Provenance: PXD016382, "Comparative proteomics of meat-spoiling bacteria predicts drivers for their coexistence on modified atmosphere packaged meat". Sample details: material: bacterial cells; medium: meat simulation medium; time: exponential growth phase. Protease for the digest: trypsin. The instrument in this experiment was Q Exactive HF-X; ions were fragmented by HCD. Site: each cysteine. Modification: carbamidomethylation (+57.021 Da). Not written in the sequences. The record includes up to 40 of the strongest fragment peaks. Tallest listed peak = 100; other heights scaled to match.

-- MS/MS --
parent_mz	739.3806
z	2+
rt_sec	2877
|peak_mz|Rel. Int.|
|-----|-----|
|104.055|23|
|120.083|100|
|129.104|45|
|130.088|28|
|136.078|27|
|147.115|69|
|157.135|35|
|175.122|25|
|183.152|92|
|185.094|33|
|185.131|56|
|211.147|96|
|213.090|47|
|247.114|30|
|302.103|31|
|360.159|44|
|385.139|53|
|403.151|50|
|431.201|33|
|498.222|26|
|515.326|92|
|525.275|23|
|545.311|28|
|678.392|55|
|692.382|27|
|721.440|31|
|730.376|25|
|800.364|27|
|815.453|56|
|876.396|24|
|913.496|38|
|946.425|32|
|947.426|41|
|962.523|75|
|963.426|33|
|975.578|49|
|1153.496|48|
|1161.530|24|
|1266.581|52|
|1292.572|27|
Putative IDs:
#1 N[Deamidated]GETIFHYPASLK [almost certain]
Molecular formula: C68H100N16O21; Theoretical neutral mass: 1476.7249 Da; Precursor error: +14.7 ppm; Explained intensity: 45%; Source protein: Adenylosuccinate synthetase (purA, A0A2R8A4T9); Position in protein: 349-361
Fragment annotation: 120.083 [imm. F], 129.104 [y1-18], 130.088 [y1-17], 136.078 [imm. Y], 147.115 [y1], 302.103 [b3], 385.139 [b4-18], 403.151 [b4], 498.222 [b5-18], 515.326 [y5], 678.392 [y6], 730.376 [p-18^2+], 800.364 [b7], 815.453 [y7], 962.523 [y8], 963.426 [b8]